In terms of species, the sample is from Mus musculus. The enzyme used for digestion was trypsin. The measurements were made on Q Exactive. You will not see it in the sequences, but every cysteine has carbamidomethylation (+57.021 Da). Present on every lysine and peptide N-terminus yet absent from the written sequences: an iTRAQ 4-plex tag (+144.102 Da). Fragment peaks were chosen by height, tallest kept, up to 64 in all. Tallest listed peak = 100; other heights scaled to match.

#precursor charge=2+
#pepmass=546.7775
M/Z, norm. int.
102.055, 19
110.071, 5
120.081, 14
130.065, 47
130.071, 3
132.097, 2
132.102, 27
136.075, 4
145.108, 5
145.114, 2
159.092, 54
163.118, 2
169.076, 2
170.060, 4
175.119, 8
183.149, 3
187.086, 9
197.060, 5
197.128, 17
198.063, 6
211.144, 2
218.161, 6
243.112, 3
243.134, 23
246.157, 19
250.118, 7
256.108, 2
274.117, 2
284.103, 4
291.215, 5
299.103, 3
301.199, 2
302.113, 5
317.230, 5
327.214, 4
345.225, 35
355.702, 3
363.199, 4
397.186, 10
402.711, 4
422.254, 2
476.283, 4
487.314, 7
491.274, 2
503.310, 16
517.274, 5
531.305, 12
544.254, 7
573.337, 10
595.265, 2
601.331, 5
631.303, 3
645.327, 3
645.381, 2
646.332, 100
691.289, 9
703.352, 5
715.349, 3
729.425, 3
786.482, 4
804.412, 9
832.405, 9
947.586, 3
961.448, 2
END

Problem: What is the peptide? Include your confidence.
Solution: TVWDWEL
ID confidence: fairly confident

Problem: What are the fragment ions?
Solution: y1 at 132.102; b1 at 246.157; b2 at 345.225; b3 at 531.305; b4 at 646.332; b5 at 832.405; b6 at 961.448; y2-H2O at 243.134; b2-H2O at 327.214; a1 at 218.161; a2 at 317.230; a3 at 503.310; a5 at 804.412; int WD-CO at 274.117; int WD at 302.113; immonium E at 102.055; immonium W at 159.092; whole tag at 145.108

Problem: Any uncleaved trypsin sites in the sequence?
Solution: None were missed.

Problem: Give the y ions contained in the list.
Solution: y1.

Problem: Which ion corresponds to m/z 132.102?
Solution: The signal at m/z 132.102 is annotated y1: the last residue (L), charge 1+.

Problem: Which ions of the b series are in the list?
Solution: b1, b2, b3, b4, b5 and b6.